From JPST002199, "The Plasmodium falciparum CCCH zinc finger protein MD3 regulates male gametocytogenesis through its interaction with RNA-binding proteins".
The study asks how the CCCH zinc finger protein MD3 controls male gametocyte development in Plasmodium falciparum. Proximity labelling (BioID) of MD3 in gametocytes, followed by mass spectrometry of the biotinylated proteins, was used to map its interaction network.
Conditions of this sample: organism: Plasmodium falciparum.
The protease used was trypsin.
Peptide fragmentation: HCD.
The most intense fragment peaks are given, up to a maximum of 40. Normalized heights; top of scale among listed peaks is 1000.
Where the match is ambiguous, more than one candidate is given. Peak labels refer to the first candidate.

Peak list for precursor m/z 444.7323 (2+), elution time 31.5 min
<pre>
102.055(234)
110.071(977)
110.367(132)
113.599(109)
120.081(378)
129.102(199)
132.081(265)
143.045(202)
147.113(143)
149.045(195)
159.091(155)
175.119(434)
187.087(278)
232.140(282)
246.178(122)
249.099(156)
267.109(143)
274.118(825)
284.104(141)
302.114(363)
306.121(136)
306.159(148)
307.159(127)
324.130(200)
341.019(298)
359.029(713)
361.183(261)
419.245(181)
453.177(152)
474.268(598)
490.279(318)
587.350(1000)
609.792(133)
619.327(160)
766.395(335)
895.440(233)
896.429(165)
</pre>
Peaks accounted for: 587.350: y5 | 274.118: a2 | 474.268: y4 | 175.119: y1 | 302.114: b2 | 232.140: y2 | 361.183: y3 | 102.055: immonium E | 159.091: immonium W | 284.104: b2-H2O
Best hit: DWLIEGR 0.95
Formula: C40H61N11O12
Monoisotopic mass: 887.4501 Da
Backbone bonds with an ion: 5 of 6
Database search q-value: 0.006
Precursor neutral mass: 887.450 Da
Residues the ladder does not order: D1-W2